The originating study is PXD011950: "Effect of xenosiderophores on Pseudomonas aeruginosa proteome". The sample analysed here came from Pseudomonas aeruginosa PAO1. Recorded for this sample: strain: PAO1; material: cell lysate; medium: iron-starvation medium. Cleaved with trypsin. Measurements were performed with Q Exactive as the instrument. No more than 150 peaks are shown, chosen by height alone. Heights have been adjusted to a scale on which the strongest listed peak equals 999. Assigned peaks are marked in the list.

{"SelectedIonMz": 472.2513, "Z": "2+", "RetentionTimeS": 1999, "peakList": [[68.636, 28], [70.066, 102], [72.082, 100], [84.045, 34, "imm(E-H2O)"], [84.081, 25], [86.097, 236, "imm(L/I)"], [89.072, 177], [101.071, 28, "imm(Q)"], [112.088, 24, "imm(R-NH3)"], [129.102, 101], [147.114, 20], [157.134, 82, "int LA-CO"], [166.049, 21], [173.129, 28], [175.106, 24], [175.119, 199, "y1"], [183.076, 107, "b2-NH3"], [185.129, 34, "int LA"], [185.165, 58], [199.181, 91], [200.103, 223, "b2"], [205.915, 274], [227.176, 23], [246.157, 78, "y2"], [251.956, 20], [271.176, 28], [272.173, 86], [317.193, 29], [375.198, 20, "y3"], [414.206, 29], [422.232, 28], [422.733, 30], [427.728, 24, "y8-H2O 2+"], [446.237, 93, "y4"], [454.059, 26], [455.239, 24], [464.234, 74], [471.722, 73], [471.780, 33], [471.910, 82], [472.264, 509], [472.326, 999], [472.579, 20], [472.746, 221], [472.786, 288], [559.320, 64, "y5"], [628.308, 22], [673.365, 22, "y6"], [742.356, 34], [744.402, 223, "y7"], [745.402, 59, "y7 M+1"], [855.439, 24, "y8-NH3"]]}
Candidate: AQANLAEAR
Assignment confidence: 0.99
Formula: C38H66N14O14 | Matched intensity: 30% | Backbone bonds with an ion: 7 of 8 | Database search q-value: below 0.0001 | Organism: Pseudomonas aeruginosa | Measured neutral mass: 942.488 Da | Order not fixed by the main ion series: A1-Q2